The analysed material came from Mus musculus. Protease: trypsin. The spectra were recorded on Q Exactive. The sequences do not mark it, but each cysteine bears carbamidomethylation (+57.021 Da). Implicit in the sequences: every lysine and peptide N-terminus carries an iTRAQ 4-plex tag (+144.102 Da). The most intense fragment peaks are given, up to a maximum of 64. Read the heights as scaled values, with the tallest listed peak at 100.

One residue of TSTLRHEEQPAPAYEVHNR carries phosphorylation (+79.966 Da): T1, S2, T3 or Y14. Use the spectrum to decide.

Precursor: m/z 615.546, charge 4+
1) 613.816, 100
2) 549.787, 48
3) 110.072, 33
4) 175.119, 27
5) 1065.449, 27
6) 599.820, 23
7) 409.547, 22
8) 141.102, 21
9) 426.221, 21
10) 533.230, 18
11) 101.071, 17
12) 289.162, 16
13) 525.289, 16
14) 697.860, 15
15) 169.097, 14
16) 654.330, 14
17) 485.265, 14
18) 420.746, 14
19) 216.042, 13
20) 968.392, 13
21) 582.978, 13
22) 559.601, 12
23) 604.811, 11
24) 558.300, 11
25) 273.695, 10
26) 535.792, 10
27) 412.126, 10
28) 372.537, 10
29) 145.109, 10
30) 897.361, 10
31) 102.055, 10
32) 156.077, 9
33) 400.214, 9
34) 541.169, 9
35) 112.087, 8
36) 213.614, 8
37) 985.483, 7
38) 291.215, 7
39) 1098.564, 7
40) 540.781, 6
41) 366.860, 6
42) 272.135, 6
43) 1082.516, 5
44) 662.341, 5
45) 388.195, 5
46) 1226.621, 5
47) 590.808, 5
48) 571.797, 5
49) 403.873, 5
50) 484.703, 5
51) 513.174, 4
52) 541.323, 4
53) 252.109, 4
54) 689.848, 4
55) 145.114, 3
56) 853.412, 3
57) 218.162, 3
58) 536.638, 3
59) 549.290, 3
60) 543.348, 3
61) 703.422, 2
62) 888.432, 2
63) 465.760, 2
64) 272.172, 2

Ion evidence (b8++ at 549.787, b9++ at 613.816 and y8 at 1065.449) fits Y14, not T3. Ion(s) b8++ at 549.787, b9++ at 613.816 and y8 at 1065.449: match for Y14, no match for S2. The observation of b8++ at 549.787, b9++ at 613.816 and y8 at 1065.449 is consistent with Y14 and inconsistent with T1. Y14 is the modified position, so the peptide reads TSTLRHEEQPAPAY(+79.97)EVHNR.

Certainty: 99%
Annotation: 175.119 y1, 289.162 y2, 426.221 y3, 213.614 y3++, 525.289 y4, 654.330 y5, 897.361 y6, 968.392 y7, 484.703 y7++, 1065.449 y8, 533.230 y8++, 703.422 b5, 420.746 b6++, 485.265 b7++, 1098.564 b8, 549.787 b8++, 366.860 b8+++, 1226.621 b9, 613.816 b9++, 409.547 b9+++, 662.341 b10++, 697.860 b11++, 272.135 y2-NH3, 540.781 b8-H2O++, 604.811 b9-H2O++, 218.162 a1, 141.102 int. PA-CO, 169.097 int. PA, 252.109 int. HN, 412.126 int. PAY(+79.97), 541.169 int. PAY(+79.97)E, 101.071 imm(Q), 102.055 imm(E), 110.072 imm(H), 112.087 imm(R-NH3), 216.042 imm(Y(ph)), 145.109 cleaved tag